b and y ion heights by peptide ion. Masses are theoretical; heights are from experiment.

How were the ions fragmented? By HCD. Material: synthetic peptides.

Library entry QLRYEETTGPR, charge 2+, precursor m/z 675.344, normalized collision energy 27
m_z 175.119 intensity 25.00 annotation y1
m_z 242.150 intensity 10.00 annotation b2
m_z 272.172 intensity 13.00 annotation y2
m_z 329.193 intensity 14.00 annotation y3
m_z 398.251 intensity 32.01 annotation b3
m_z 430.241 intensity 11.00 annotation y4
m_z 531.289 intensity 85.01 annotation y5
m_z 554.773 intensity 14.00 annotation y9^2
m_z 611.315 intensity 15.00 annotation y10^2
m_z 660.331 intensity 77.98 annotation y6
m_z 690.357 intensity 56.01 annotation b5
m_z 789.374 intensity 38.99 annotation y7
m_z 819.400 intensity 100.00 annotation b6
m_z 952.437 intensity 68.02 annotation y8
m_z 1021.495 intensity 40.99 annotation b8
m_z 1078.516 intensity 52.00 annotation b9

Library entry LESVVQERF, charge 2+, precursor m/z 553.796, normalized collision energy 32
m_z 166.086 intensity 1.00 annotation y1
m_z 243.134 intensity 30.00 annotation b2
m_z 322.187 intensity 4.00 annotation y2
m_z 330.166 intensity 10.00 annotation b3
m_z 339.682 intensity 2.00 annotation y5^2
m_z 429.234 intensity 2.00 annotation b4
m_z 451.230 intensity 7.00 annotation y3
m_z 579.289 intensity 24.00 annotation y4
m_z 678.357 intensity 47.00 annotation y5
m_z 777.425 intensity 15.00 annotation y6
m_z 864.457 intensity 100.00 annotation y7
m_z 993.500 intensity 17.00 annotation y8

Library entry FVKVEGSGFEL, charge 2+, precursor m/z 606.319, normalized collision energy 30
m_z 132.102 intensity 76.37 annotation y1
m_z 247.144 intensity 36.35 annotation b2
m_z 261.145 intensity 29.10 annotation y2
m_z 375.239 intensity 10.91 annotation b3
m_z 402.716 intensity 9.09 annotation b8^2
m_z 408.213 intensity 5.45 annotation y3
m_z 465.234 intensity 3.64 annotation y4
m_z 474.307 intensity 25.46 annotation b4
m_z 476.250 intensity 9.09 annotation b9^2
m_z 540.772 intensity 5.45 annotation b10^2
m_z 552.266 intensity 1.82 annotation y5
m_z 603.350 intensity 30.91 annotation b5
m_z 609.288 intensity 9.09 annotation y6
m_z 660.372 intensity 10.91 annotation b6
m_z 738.330 intensity 5.45 annotation y7
m_z 747.404 intensity 12.73 annotation b7
m_z 804.425 intensity 100.00 annotation b8
m_z 837.399 intensity 1.82 annotation y8
m_z 951.493 intensity 72.71 annotation b9
m_z 965.494 intensity 61.82 annotation y9
m_z 1064.562 intensity 7.28 annotation y10
m_z 1080.536 intensity 45.46 annotation b10

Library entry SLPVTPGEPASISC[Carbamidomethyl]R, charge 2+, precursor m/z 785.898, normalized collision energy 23
m_z 175.119 intensity 1.00 annotation y1
m_z 201.123 intensity 2.00 annotation b2
m_z 298.176 intensity 20.00 annotation b3
m_z 397.245 intensity 4.00 annotation b4
m_z 422.182 intensity 1.00 annotation y3
m_z 498.292 intensity 11.00 annotation b5
m_z 537.256 intensity 9.00 annotation y10^2
m_z 587.780 intensity 11.00 annotation y11^2
m_z 685.840 intensity 100.00 annotation y13^2
m_z 693.335 intensity 6.00 annotation y6
m_z 781.409 intensity 3.00 annotation b8
m_z 790.388 intensity 9.00 annotation y7
m_z 949.499 intensity 2.00 annotation b10
m_z 976.452 intensity 2.00 annotation y9
m_z 1073.504 intensity 40.99 annotation y10
m_z 1174.552 intensity 9.00 annotation y11
m_z 1273.620 intensity 1.00 annotation y12
m_z 1370.673 intensity 2.00 annotation y13

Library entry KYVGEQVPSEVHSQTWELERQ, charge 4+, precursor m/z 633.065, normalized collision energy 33
m_z 147.076 intensity 46.00 annotation y1
m_z 273.156 intensity 3.00 annotation y4^2
m_z 289.153 intensity 4.00 annotation b5^2
m_z 292.166 intensity 5.00 annotation b2
m_z 303.178 intensity 15.00 annotation y2
m_z 353.182 intensity 9.00 annotation b6^2
m_z 391.234 intensity 17.00 annotation b3
m_z 402.716 intensity 2.00 annotation b7^2
m_z 432.220 intensity 18.01 annotation y3
m_z 448.255 intensity 6.00 annotation b4
m_z 545.304 intensity 30.00 annotation y4
m_z 575.945 intensity 23.00 annotation y14^3
m_z 577.298 intensity 35.01 annotation b5
m_z 657.315 intensity 24.00 annotation y10^2
m_z 674.347 intensity 32.01 annotation y5
m_z 705.357 intensity 91.99 annotation b6
m_z 706.849 intensity 10.00 annotation y11^2
m_z 720.859 intensity 1.00 annotation b13^2
m_z 771.371 intensity 5.00 annotation y12^2
m_z 804.425 intensity 23.00 annotation b7
m_z 814.887 intensity 18.01 annotation y13^2
m_z 835.413 intensity 3.00 annotation b15^2
m_z 860.426 intensity 14.00 annotation y6
m_z 863.413 intensity 100.00 annotation y14^2
m_z 912.947 intensity 2.00 annotation y15^2
m_z 928.452 intensity 1.00 annotation b16^2
m_z 961.474 intensity 12.00 annotation y7
m_z 1089.532 intensity 8.00 annotation y8
m_z 1176.564 intensity 20.00 annotation y9
m_z 1313.623 intensity 10.00 annotation y10
m_z 1412.692 intensity 1.00 annotation y11

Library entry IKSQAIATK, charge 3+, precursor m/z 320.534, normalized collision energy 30
m_z 147.113 intensity 87.99 annotation y1
m_z 216.644 intensity 3.00 annotation y4^2
m_z 229.142 intensity 2.00 annotation b4^2
m_z 242.186 intensity 10.00 annotation b2
m_z 248.160 intensity 79.98 annotation y2
m_z 316.192 intensity 4.00 annotation y6^2
m_z 319.198 intensity 100.00 annotation y3
m_z 329.218 intensity 3.00 annotation b3
m_z 423.756 intensity 13.00 annotation y8^2
m_z 432.282 intensity 20.00 annotation y4
m_z 457.277 intensity 3.00 annotation b4
m_z 503.319 intensity 10.00 annotation y5
m_z 528.314 intensity 17.00 annotation b5
m_z 631.377 intensity 4.00 annotation y6
m_z 718.409 intensity 18.01 annotation y7